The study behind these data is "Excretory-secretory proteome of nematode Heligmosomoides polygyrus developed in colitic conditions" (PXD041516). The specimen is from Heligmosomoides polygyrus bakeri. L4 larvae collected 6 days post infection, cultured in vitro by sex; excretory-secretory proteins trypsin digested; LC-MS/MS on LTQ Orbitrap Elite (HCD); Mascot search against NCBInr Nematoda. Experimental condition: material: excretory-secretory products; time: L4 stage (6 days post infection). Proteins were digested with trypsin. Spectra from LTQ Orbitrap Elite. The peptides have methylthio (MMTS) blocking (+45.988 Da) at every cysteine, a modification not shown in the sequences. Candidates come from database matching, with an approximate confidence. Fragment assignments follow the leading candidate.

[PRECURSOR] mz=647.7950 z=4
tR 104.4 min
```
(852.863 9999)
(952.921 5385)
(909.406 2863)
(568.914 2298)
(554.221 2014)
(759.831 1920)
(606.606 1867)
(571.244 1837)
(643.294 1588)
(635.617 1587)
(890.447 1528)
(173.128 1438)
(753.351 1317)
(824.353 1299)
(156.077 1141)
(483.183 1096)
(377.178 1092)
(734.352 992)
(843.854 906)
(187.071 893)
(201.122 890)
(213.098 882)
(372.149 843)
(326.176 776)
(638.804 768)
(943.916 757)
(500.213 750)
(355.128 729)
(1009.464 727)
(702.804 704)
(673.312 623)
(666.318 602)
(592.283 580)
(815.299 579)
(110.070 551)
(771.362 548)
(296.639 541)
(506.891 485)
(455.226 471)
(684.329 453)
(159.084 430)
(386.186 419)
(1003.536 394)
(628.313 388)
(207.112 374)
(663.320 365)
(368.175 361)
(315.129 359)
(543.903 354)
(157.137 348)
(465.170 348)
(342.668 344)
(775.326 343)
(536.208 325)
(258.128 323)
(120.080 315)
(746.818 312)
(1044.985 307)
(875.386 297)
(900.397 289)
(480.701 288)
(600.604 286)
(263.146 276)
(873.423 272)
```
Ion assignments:
m/z 852.863: y16++
m/z 952.921: y18++
m/z 909.406: y17++
m/z 568.914: y16+++
m/z 554.221: b6-NH3
m/z 759.831: y14++
m/z 606.606: y17+++
m/z 571.244: b6
m/z 643.294: p-H2O++++
m/z 635.617: y18+++
m/z 890.447: y9
m/z 173.128: int(LS-CO)
m/z 753.351: b8-H2O
m/z 824.353: y15++
m/z 156.077: y1
m/z 483.183: b5-NH3
m/z 734.352: y7
m/z 843.854: y16-H2O++
m/z 187.071: int(GE)
m/z 201.122: int(LS)
m/z 213.098: y2
m/z 372.149: b4
m/z 943.916: y18-H2O++
m/z 500.213: b5
m/z 355.128: b4-NH3
m/z 1009.464: y19++
m/z 702.804: y13++
m/z 673.312: y19+++
m/z 666.318: b7-H2O
m/z 592.283: y5
m/z 110.070: imm. H
m/z 771.362: b8
m/z 506.891: y14+++
m/z 455.226: y4
m/z 684.329: b7
m/z 1003.536: y10
m/z 628.313: y12++
m/z 663.320: y6
m/z 315.129: int(GEQ)
m/z 1044.985: y20++
m/z 900.397: y17-H2O++
Suggested sequence: QGGEQALSLGENCDHIGVAAHELGH
Est. probability: 0.99
PTMs: only the fixed ones
Elemental formula: C106H166N34O38S2
Monoisotopic mass: 2587.1544 Da
Error: -1.3 ppm
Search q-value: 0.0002
From protein: Metalloendopeptidase (HPBE_LOCUS16642, A0A183G4Z8)
Residues: 628-652
Observed mass: 2587.151 Da
Cleavage: one end was not made by the enzyme
Stretches of unproven order: Q1-E4, D14-H15, G17-V18, E22-L23